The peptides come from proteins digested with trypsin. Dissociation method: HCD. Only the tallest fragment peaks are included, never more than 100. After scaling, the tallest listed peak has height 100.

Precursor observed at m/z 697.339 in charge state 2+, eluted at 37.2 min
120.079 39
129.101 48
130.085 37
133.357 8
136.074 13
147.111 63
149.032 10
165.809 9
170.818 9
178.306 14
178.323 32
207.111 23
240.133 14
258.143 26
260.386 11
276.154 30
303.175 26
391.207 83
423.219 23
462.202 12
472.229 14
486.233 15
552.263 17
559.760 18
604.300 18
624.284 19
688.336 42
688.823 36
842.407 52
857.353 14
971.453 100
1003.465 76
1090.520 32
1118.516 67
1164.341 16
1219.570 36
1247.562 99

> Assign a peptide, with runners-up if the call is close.
SFRPPQEEFEK
Posterior probability: 99%
Not ruled out: none close

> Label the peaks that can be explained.
  120.079 Imm-F
  129.101 y1-18
  130.085 y1-17
  147.111 y1
  207.111 a2
  258.143 y2-18
  276.154 y2
  391.207 b3
  423.219 y3
  486.233 b8^2
  552.263 y4
  559.760 b9^2
  624.284 b10^2
  688.336 p-18^2
  688.823 p-17^2
  842.407 b7
  971.453 b8
  1003.465 y8
  1090.520 a9
  1118.516 b9
  1219.570 a10
  1247.562 b10

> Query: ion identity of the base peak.
You are looking at b8 at m/z 971.453, which corresponds to the first 8 residues (SFRPPQEE), charge 1+.

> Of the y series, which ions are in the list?
y1, y2, y3, y4 and y8.

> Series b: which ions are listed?
b3, b7, b8, b9 and b10.